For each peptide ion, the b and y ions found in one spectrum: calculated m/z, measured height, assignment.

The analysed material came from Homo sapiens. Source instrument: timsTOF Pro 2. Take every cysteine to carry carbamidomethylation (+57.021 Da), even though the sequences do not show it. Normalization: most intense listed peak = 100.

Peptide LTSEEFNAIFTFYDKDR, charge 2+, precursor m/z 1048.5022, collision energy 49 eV
<pre>
431.214  100 (b4)
533.268  44 (y4)
560.256  48 (b5)
696.331  49 (y5)
843.400  65 (y6)
944.447  64 (y7)
1005.489  44 (b9)
1091.516  98 (y8)
1204.600  73 (y9)
1275.637  67 (y10)
1389.680  55 (y11)
</pre>

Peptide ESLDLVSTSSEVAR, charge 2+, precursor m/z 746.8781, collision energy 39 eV
<pre>
558.277  63 (b5)
648.331  96 (y6)
657.345  49 (b6)
749.379  68 (y7)
836.411  100 (y8)
935.479  94 (y9)
1048.563  42 (y10)
1163.590  48 (y11)
</pre>

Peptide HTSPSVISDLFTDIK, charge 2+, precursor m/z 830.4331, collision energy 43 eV
<pre>
326.146  100 (b3)
375.224  59 (y3)
476.271  49 (y4)
609.299  58 (b6)
623.340  45 (y5)
736.424  29 (y6)
938.483  64 (y8)
1037.526  63 (b10)
1051.567  24 (y9)
1150.635  26 (y10)
1184.595  56 (b11)
1334.720  19 (y12)
1400.669  9 (b13)
1421.752  27 (y13)
1522.800  8 (y14)
</pre>

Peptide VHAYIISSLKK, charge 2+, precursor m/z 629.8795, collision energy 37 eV
<pre>
237.135  53 (b2)
275.208  76 (y2)
308.172  24 (b3)
471.235  34 (b4)
475.324  43 (y4)
562.356  40 (y5)
584.319  59 (b5)
675.440  15 (y6)
697.403  61 (b6)
784.435  47 (b7)
788.524  65 (y7)
871.467  58 (b8)
951.587  42 (y8)
984.551  36 (b9)
1022.624  100 (y9)
1159.683  14 (y10)
</pre>

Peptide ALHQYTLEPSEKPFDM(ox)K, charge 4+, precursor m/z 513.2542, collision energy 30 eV
<pre>
294.148  63 (y2)
322.187  95 (b3)
547.763  77 (y9(2+))
653.296  40 (y5)
668.826  100 (y11(2+))
714.357  51 (b6)
781.391  55 (y6)
827.441  59 (b7)
997.466  36 (y8)
</pre>

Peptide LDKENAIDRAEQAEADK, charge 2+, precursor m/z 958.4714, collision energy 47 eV
<pre>
333.177  67 (y3)
357.213  70 (b3)
462.219  53 (y4)
533.257  38 (y5)
600.299  33 (b5)
661.315  100 (y6)
784.420  48 (b7)
790.358  57 (y7)
861.395  57 (y8)
899.447  40 (b8)
1017.496  8 (y9)
1255.628  48 (b11)
1316.644  54 (y12)
1430.687  26 (y13)
1687.825  25 (y15)
</pre>

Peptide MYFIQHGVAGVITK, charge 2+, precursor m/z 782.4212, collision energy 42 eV
<pre>
248.160  45 (y2)
295.111  41 (b2)
361.245  16 (y3)
442.180  36 (b3)
460.313  34 (y4)
517.334  42 (y5)
555.264  100 (b4)
588.372  38 (y6)
683.322  38 (b5)
744.461  36 (y8)
820.381  73 (b6)
877.403  57 (b7)
881.520  57 (y9)
976.471  46 (b8)
1009.579  49 (y10)
1047.508  38 (b9)
1104.530  38 (b10)
1122.663  34 (y11)
1203.598  35 (b11)
1269.731  32 (y12)
1316.682  30 (b12)
</pre>

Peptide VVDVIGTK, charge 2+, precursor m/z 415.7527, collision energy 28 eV
<pre>
248.160  41 (y2)
305.182  39 (y3)
314.171  41 (b3)
418.266  81 (y4)
517.334  42 (y5)
632.361  100 (y6)
731.430  99 (y7)
</pre>

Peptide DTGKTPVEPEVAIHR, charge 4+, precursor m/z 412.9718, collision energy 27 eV
<pre>
411.235  100 (y7(2+))
496.299  95 (y4)
503.246  38 (b5)
595.367  39 (y5)
699.367  20 (b7)
724.410  31 (y6)
821.463  32 (y7)
</pre>

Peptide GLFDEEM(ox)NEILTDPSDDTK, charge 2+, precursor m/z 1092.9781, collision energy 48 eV
<pre>
363.187  40 (y3)
433.208  31 (b4)
478.214  59 (y4)
562.251  54 (b5)
565.246  47 (y5)
662.299  83 (y6)
691.293  40 (b6)
777.326  80 (y7)
838.329  40 (b7)
878.374  100 (y8)
952.372  8 (b8)
991.458  53 (y9)
1081.414  53 (b9)
1104.542  100 (y10)
1194.498  30 (b10)
1233.584  30 (y11)
1307.582  43 (b11)
1408.630  27 (b12)
1494.663  14 (y13)
1523.657  17 (b13)
1623.705  29 (y14)
</pre>

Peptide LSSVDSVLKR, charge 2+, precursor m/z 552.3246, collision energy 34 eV
<pre>
515.366  48 (y4)
602.398  68 (y5)
717.425  100 (y6)
816.494  7 (y7)
903.526  40 (y8)
990.558  71 (y9)
</pre>

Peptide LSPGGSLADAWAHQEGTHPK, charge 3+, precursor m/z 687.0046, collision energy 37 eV
<pre>
244.166  66 (y2)
499.251  70 (b6)
502.749  91 (y9(2+))
539.294  72 (y5)
631.307  50 (y11(2+))
668.336  31 (y6)
688.821  93 (y12(2+))
724.339  100 (y13(2+))
881.419  56 (y17(2+))
908.424  62 (b18(2+))
929.945  66 (y18(2+))
1190.570  56 (y10)
1447.671  22 (y13)
</pre>

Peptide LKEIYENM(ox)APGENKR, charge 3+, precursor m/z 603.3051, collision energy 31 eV
<pre>
350.690  20 (y6(2+))
371.229  17 (b3)
417.257  29 (y3)
459.727  63 (y8(2+))
484.313  31 (b4)
516.748  33 (y9(2+))
519.252  40 (b8(2+))
546.299  19 (y4)
554.771  37 (b9(2+))
581.269  39 (y10(2+))
603.297  68 (b10(2+))
603.321  28 (y5)
647.376  31 (b5)
662.801  45 (y11(2+))
700.374  100 (y6)
719.343  53 (y12(2+))
753.351  30 (b13(2+))
771.411  51 (y7)
776.419  32 (b6)
783.865  84 (y13(2+))
847.912  38 (y14(2+))
890.462  22 (b7)
918.446  27 (y8)
1032.489  32 (y9)
1037.497  26 (b8)
1108.534  30 (b9)
1161.532  18 (y10)
</pre>